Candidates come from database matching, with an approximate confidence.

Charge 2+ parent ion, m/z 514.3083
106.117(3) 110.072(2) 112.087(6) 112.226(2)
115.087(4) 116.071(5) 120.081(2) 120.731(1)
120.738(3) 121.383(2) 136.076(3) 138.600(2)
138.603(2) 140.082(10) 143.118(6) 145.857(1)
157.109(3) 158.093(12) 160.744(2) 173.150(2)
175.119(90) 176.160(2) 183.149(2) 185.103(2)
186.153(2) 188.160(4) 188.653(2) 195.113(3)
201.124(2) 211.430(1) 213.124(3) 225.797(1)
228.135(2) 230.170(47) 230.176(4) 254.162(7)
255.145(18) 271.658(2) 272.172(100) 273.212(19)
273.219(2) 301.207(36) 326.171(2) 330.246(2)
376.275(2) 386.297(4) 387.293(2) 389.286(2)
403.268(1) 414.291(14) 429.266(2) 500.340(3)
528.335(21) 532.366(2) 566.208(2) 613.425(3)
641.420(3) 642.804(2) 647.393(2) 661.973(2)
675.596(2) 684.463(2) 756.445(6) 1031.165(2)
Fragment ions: Imm-R-NH3 = 112.087; y1-H2O = 157.109; y1-NH3 = 158.093; y1 = 175.119; internal LN = 228.135; tag ion = 230.170; y2-H2O = 254.162; y2-NH3 = 255.145; y2 = 272.172; a1 = 273.212; b1 = 301.207; internal IDP = 326.171; a2 = 386.297; b2 = 414.291; a3 = 500.340; b3 = 528.335; a4 = 613.425; b4 = 641.420; b5 = 756.445
Best hit: [+229.1629]-ALNIDPR [99%]
Calculated monoisotopic mass: 1026.6025 Da
Precursor error: -0.4 ppm
Explained intensity: 79%
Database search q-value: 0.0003
Order not shown by the fragments: none

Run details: Source organism: Drosophila melanogaster. Experimental condition: material: whole embryos; time: 3-5 h after egg laying (post-MZT); extract: iPOND streptavidin pull-down of EdU-labelled nascent chromatin; multiplexed conditions: EdU pulse and thymidine chase replicates. The digest was prepared with trypsin. Ion dissociation was performed by HCD.